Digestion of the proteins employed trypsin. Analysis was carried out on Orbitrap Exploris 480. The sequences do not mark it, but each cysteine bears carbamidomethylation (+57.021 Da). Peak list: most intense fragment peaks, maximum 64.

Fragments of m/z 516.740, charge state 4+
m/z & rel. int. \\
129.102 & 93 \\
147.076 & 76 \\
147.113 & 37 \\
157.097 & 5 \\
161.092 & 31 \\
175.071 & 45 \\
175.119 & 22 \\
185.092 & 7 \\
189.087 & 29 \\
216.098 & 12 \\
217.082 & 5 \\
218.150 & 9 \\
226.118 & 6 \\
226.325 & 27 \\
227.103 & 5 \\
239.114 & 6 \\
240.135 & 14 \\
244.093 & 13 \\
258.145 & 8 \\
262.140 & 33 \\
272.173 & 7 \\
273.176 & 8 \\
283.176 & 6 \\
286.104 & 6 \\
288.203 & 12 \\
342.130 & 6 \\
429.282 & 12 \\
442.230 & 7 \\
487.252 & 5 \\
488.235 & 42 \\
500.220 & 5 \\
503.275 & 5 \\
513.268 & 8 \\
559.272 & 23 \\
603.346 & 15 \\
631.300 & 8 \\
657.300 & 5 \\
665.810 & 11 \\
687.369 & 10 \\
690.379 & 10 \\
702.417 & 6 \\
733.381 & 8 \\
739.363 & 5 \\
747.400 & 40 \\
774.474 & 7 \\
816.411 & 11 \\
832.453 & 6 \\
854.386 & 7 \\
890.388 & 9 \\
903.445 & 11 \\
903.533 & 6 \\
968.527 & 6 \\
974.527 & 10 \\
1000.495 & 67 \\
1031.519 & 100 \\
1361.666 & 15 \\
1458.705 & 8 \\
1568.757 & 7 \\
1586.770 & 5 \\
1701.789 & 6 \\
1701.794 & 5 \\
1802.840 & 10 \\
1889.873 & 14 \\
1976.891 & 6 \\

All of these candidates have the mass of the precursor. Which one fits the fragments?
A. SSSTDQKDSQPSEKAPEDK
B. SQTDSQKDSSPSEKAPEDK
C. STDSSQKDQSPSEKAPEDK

A. Matched b and y fragment ions: 16 for A, 11 for B and 13 for C.

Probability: 99%
Fragment annotation:
y1 +K 147.113
y2 +D 262.140
y4 +PE 488.235
y5 +A 559.272
y6 +K 687.369
y7 +E 816.411
y8 +S 903.445
y9 +P 1000.495
y12^2 +DSQ 665.810
y13 +K 1458.705
y14 +Q 1586.770
y15 +D 1701.794
y16 +T 1802.840
y17 +S 1889.873
y18 +S 1976.891
b2 +SS 175.071
y1-18 129.102
y12-17^2 657.300
y14-18 1568.757
b3-18 244.093
a2 147.076
int(PS-28) 157.097
int(ST-28) 161.092
int(PS) 185.092
int(ST) 189.087
int(SQ) 216.098
int(TD) 217.082
int(QP) 226.118
int(PE) 227.103
int(EK-18) 240.135
int(EK) 258.145
int(PED) 342.130
int(PSEK) 442.230
int(PSEKA) 513.268